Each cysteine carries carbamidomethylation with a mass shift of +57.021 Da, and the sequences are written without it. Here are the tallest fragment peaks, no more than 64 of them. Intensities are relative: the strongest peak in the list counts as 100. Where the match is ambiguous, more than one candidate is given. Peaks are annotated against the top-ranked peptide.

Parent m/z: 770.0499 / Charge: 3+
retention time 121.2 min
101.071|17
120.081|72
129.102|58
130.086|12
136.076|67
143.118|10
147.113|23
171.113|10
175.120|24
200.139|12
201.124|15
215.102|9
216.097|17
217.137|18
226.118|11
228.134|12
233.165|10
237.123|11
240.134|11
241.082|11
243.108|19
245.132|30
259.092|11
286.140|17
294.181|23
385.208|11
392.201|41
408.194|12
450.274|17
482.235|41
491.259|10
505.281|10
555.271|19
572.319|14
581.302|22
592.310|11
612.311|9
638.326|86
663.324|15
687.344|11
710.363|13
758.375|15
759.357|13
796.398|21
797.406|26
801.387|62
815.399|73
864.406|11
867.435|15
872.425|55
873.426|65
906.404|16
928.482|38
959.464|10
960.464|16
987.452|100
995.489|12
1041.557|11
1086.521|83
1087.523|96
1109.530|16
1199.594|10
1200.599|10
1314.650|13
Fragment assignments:
175.120: y(1)
482.235: y(4)
581.302: y(5)
638.326: y(6)
801.387: y(7)
872.425: y(8)
987.452: y(9)
1086.521: y(10)
1199.594: y(11)
216.097: b(2)
491.259: b(4)
592.310: b(5)
867.435: b(8)
995.489: b(9)
1109.530: b(10)
555.271: b(10)(2+)
200.139: NI-CO internal
215.102: VD internal
228.134: NI internal
243.108: QN internal
286.140: VDA internal
101.071: Q immonium
120.081: F immonium
136.076: Y immonium
1087.523: y(10) M+1
1200.599: y(11) M+1
Proposed peptide: TNKFTAGFQNIVDAYGVGSYR
How sure: near certain
Competing matches: none found
Elemental formula: C104H154N28O32
Backbone bonds with an ion: 14 of 20
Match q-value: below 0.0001
Organism: Mus musculus
Measured neutral mass: 2307.128 Da

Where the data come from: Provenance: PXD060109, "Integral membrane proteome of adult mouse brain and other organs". In terms of species, the sample is from Mus musculus. Recorded for this sample: genotype: wild type; material: kidney; extract: integral membrane fraction (carbonate-extracted); time: adult. Peptides were generated by digestion with trypsin.